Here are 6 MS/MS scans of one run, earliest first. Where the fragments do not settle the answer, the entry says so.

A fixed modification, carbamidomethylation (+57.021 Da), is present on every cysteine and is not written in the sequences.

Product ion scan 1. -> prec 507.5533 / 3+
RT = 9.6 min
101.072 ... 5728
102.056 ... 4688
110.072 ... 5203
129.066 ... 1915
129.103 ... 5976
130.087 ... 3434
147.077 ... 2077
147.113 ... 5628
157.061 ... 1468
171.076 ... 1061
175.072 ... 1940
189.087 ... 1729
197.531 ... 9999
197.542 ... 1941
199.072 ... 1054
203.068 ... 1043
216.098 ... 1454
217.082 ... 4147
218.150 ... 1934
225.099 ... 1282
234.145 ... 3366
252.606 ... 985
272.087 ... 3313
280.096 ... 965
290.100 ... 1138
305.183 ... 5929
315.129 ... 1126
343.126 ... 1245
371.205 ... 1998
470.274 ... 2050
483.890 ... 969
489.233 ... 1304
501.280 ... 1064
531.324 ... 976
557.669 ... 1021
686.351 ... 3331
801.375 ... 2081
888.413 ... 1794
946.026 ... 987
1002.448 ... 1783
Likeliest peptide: SSQSENSDSEVHSK
Confidence in the match: 0.99
Molecular formula: C58H93N19O29 | Calculated mass: 1519.6387 Da | Matched intensity: 56% | Residues whose order the peaks leave open: Q3-E5, S9-E10
Explained peaks:
101.072 ... 5728 = imm(Q)
102.056 ... 4688 = imm(E)
110.072 ... 5203 = imm(H)
129.066 ... 1915 = n/a
129.103 ... 5976 = y1-H2O
130.087 ... 3434 = y1-NH3
147.077 ... 2077 = a2
147.113 ... 5628 = y1
157.061 ... 1468 = b2-H2O
171.076 ... 1061 = n/a
175.072 ... 1940 = b2
189.087 ... 1729 = n/a
197.531 ... 9999 = n/a
197.542 ... 1941 = n/a
199.072 ... 1054 = n/a
203.068 ... 1043 = n/a
216.098 ... 1454 = n/a
217.082 ... 4147 = n/a
218.150 ... 1934 = n/a
225.099 ... 1282 = n/a
234.145 ... 3366 = y2
252.606 ... 985 = n/a
272.087 ... 3313 = SDS-H2O internal
280.096 ... 965 = n/a
290.100 ... 1138 = SDS internal
305.183 ... 5929 = n/a
315.129 ... 1126 = n/a
343.126 ... 1245 = n/a
371.205 ... 1998 = y3
470.274 ... 2050 = y4
483.890 ... 969 = n/a
489.233 ... 1304 = n/a
501.280 ... 1064 = n/a
531.324 ... 976 = n/a
557.669 ... 1021 = n/a
686.351 ... 3331 = y6
801.375 ... 2081 = y7
888.413 ... 1794 = y8
946.026 ... 987 = n/a
1002.448 ... 1783 = y9

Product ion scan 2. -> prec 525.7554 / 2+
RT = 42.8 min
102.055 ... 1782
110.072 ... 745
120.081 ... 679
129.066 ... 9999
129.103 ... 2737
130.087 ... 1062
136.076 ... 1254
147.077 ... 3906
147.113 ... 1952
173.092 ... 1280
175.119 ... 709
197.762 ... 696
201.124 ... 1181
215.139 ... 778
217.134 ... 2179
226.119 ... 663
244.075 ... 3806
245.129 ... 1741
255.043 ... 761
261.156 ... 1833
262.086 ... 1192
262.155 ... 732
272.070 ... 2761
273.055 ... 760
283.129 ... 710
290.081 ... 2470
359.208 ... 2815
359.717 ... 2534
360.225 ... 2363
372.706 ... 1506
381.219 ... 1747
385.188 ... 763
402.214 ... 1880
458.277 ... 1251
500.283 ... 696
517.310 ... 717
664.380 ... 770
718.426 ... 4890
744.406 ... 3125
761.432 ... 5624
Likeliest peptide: ECPFRVN(+0.98)K
Confidence in the match: 0.65
Alternative assignments: ECPFR(+0.98)VNK (prob. 0.35)
The doubt is over which residue is modified.
Explained peaks under the best match:
102.055 ... 1782 = a1
110.072 ... 745 = n/a
120.081 ... 679 = imm(F)
129.066 ... 9999 = n/a
129.103 ... 2737 = y1-H2O
130.087 ... 1062 = y1-NH3
136.076 ... 1254 = n/a
147.077 ... 3906 = n/a
147.113 ... 1952 = y1
173.092 ... 1280 = n/a
175.119 ... 709 = n/a
197.762 ... 696 = n/a
201.124 ... 1181 = n/a
215.139 ... 778 = n/a
217.134 ... 2179 = n/a
226.119 ... 663 = n/a
244.075 ... 3806 = n/a
245.129 ... 1741 = n/a
255.043 ... 761 = n/a
261.156 ... 1833 = n/a
262.086 ... 1192 = a2
262.155 ... 732 = n/a
272.070 ... 2761 = b2-H2O
273.055 ... 760 = n/a
283.129 ... 710 = n/a
290.081 ... 2470 = b2
359.208 ... 2815 = n/a
359.717 ... 2534 = n/a
360.225 ... 2363 = n/a
372.706 ... 1506 = y6-NH3 2+
381.219 ... 1747 = y6 2+
385.188 ... 763 = n/a
402.214 ... 1880 = n/a
458.277 ... 1251 = n/a
500.283 ... 696 = y4-NH3
517.310 ... 717 = y4
664.380 ... 770 = y5
718.426 ... 4890 = n/a
744.406 ... 3125 = y6-NH3
761.432 ... 5624 = y6

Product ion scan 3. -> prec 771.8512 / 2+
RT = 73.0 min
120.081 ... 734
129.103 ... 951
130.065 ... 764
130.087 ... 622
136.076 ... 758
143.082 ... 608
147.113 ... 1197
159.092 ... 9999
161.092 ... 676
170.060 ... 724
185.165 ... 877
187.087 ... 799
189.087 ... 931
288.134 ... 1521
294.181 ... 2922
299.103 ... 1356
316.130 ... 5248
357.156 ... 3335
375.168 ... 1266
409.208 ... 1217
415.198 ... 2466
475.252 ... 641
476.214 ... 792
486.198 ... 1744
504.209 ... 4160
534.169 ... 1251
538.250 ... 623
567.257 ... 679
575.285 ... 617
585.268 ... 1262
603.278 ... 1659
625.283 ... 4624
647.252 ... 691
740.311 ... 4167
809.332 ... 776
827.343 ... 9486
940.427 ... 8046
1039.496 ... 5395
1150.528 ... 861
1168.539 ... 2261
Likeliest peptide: STWEVISN(+0.98)SEDFK
Confidence in the match: 0.99
Molecular formula: C68H99N15O26 | Calculated mass: 1541.6886 Da | Matched intensity: 90% | Residues whose order the peaks leave open: S1-T2
Explained peaks:
120.081 ... 734 = imm(F)
129.103 ... 951 = y1-H2O
130.065 ... 764 = n/a
130.087 ... 622 = y1-NH3
136.076 ... 758 = n/a
143.082 ... 608 = n/a
147.113 ... 1197 = y1
159.092 ... 9999 = imm(W)
161.092 ... 676 = a2
170.060 ... 724 = n/a
185.165 ... 877 = n/a
187.087 ... 799 = n/a
189.087 ... 931 = b2
288.134 ... 1521 = TW internal
294.181 ... 2922 = y2
299.103 ... 1356 = n/a
316.130 ... 5248 = WE internal
357.156 ... 3335 = b3-H2O
375.168 ... 1266 = b3
409.208 ... 1217 = y3
415.198 ... 2466 = WEV internal
475.252 ... 641 = n/a
476.214 ... 792 = a4
486.198 ... 1744 = b4-H2O
504.209 ... 4160 = b4
534.169 ... 1251 = n/a
538.250 ... 623 = y4
567.257 ... 679 = n/a
575.285 ... 617 = a5
585.268 ... 1262 = b5-H2O
603.278 ... 1659 = b5
625.283 ... 4624 = y5
647.252 ... 691 = n/a
740.311 ... 4167 = y6
809.332 ... 776 = y7-H2O
827.343 ... 9486 = y7
940.427 ... 8046 = y8
1039.496 ... 5395 = y9
1150.528 ... 861 = y10-H2O
1168.539 ... 2261 = y10

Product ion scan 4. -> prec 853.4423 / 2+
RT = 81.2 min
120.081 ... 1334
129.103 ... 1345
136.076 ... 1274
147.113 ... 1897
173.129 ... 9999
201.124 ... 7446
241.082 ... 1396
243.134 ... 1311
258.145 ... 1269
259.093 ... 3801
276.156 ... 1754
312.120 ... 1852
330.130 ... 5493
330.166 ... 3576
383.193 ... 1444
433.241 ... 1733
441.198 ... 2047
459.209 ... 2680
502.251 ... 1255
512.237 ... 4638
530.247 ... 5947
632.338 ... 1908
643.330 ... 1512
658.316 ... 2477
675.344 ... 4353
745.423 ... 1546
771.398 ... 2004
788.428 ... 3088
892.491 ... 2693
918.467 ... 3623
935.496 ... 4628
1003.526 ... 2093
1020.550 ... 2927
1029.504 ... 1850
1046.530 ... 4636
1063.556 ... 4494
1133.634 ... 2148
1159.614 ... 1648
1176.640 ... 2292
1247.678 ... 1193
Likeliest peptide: SLEEAIQFINQ(+0.98)REK
Confidence in the match: 0.70
Alternative assignments: SLEEAIQFINQR(+0.98)EK (prob. 0.20); SLEEAIQFIN(+0.98)QREK (prob. 0.10)
The doubt is over which residue is modified.
Explained peaks under the best match:
120.081 ... 1334 = imm(F)
129.103 ... 1345 = y1-H2O
136.076 ... 1274 = n/a
147.113 ... 1897 = y1
173.129 ... 9999 = a2
201.124 ... 7446 = b2
241.082 ... 1396 = EE-H2O internal
243.134 ... 1311 = LE internal
258.145 ... 1269 = y2-H2O
259.093 ... 3801 = EE internal
276.156 ... 1754 = y2
312.120 ... 1852 = EEA-H2O internal
330.130 ... 5493 = EEA internal
330.166 ... 3576 = b3
383.193 ... 1444 = n/a
433.241 ... 1733 = n/a
441.198 ... 2047 = b4-H2O
459.209 ... 2680 = b4
502.251 ... 1255 = a5
512.237 ... 4638 = b5-H2O
530.247 ... 5947 = b5
632.338 ... 1908 = n/a
643.330 ... 1512 = b6
658.316 ... 2477 = y5-NH3
675.344 ... 4353 = y5
745.423 ... 1546 = n/a
771.398 ... 2004 = n/a
788.428 ... 3088 = y6
892.491 ... 2693 = n/a
918.467 ... 3623 = b8
935.496 ... 4628 = y7
1003.526 ... 2093 = n/a
1020.550 ... 2927 = n/a
1029.504 ... 1850 = n/a
1046.530 ... 4636 = y8-NH3
1063.556 ... 4494 = y8
1133.634 ... 2148 = n/a
1159.614 ... 1648 = y9-NH3
1176.640 ... 2292 = y9
1247.678 ... 1193 = y10

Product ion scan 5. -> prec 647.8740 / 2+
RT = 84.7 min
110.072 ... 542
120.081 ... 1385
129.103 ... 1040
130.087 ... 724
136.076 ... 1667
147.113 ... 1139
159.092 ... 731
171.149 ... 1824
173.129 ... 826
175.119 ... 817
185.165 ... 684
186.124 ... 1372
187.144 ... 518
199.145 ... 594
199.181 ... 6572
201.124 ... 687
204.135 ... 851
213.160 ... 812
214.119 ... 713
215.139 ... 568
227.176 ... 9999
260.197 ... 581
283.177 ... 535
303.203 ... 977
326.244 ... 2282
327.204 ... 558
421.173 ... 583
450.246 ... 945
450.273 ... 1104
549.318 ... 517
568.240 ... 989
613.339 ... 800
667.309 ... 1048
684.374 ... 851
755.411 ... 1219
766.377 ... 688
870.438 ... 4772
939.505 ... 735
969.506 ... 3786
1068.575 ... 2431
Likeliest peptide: ILVVN(+0.98)AAYFVGK
Confidence in the match: 0.99
Molecular formula: C63H99N13O16 | Calculated mass: 1293.7333 Da | Matched intensity: 80% | Residues whose order the peaks leave open: none
Explained peaks:
110.072 ... 542 = n/a
120.081 ... 1385 = imm(F)
129.103 ... 1040 = y1-H2O
130.087 ... 724 = y1-NH3
136.076 ... 1667 = imm(Y)
147.113 ... 1139 = y1
159.092 ... 731 = n/a
171.149 ... 1824 = VV-CO internal
173.129 ... 826 = n/a
175.119 ... 817 = n/a
185.165 ... 684 = LV-CO internal
186.124 ... 1372 = y2-H2O
187.144 ... 518 = n/a
199.145 ... 594 = VV internal
199.181 ... 6572 = a2
201.124 ... 687 = n/a
204.135 ... 851 = y2
213.160 ... 812 = LV internal
214.119 ... 713 = n/a
215.139 ... 568 = n/a
227.176 ... 9999 = b2
260.197 ... 581 = n/a
283.177 ... 535 = n/a
303.203 ... 977 = y3
326.244 ... 2282 = b3
327.204 ... 558 = n/a
421.173 ... 583 = N(+0.98)AAY internal
450.246 ... 945 = n/a
450.273 ... 1104 = y4
549.318 ... 517 = n/a
568.240 ... 989 = n/a
613.339 ... 800 = y5
667.309 ... 1048 = n/a
684.374 ... 851 = y6
755.411 ... 1219 = y7
766.377 ... 688 = n/a
870.438 ... 4772 = y8
939.505 ... 735 = n/a
969.506 ... 3786 = y9
1068.575 ... 2431 = y10

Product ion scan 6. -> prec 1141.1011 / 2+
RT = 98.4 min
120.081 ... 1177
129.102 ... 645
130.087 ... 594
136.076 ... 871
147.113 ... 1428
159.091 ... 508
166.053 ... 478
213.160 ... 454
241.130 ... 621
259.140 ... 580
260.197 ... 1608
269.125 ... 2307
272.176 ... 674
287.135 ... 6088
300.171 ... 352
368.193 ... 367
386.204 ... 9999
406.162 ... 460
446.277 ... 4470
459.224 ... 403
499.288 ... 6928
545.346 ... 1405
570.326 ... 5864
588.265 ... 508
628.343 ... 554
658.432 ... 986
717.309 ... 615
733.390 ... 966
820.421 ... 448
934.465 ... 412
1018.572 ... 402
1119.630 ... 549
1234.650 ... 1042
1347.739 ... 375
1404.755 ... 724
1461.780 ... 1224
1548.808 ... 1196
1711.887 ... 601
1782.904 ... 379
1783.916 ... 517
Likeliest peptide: (+43.01)-GSVVLAYSGGLDTSCILVWLK
Confidence in the match: 0.99
Molecular formula: C103H165N25O31S | Calculated mass: 2280.1824 Da | Matched intensity: 92% | Residues whose order the peaks leave open: G1-V3, S14-I16
Explained peaks:
120.081 ... 1177 = n/a
129.102 ... 645 = y1-H2O
130.087 ... 594 = y1-NH3
136.076 ... 871 = imm(Y)
147.113 ... 1428 = y1
159.091 ... 508 = imm(W)
166.053 ... 478 = n/a
213.160 ... 454 = VL internal
241.130 ... 621 = n/a
259.140 ... 580 = a3
260.197 ... 1608 = y2
269.125 ... 2307 = b3-H2O
272.176 ... 674 = WL-CO internal
287.135 ... 6088 = b3
300.171 ... 352 = WL internal
368.193 ... 367 = b4-H2O
386.204 ... 9999 = b4
406.162 ... 460 = n/a
446.277 ... 4470 = y3
459.224 ... 403 = n/a
499.288 ... 6928 = b5
545.346 ... 1405 = y4
570.326 ... 5864 = b6
588.265 ... 508 = n/a
628.343 ... 554 = n/a
658.432 ... 986 = y5
717.309 ... 615 = n/a
733.390 ... 966 = b7
820.421 ... 448 = b8
934.465 ... 412 = b10
1018.572 ... 402 = y8
1119.630 ... 549 = y9
1234.650 ... 1042 = y10
1347.739 ... 375 = y11
1404.755 ... 724 = y12
1461.780 ... 1224 = y13
1548.808 ... 1196 = y14
1711.887 ... 601 = y15
1782.904 ... 379 = y16
1783.916 ... 517 = y16 isotope

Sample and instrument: Derived from Homo sapiens. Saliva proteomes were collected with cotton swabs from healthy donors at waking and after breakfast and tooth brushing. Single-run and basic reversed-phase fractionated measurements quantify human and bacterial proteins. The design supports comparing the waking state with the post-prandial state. Recorded for this sample: material: saliva; clinical group: healthy; fraction: 2. The digest was prepared with trypsin. For these spectra the fragmentation method was HCD.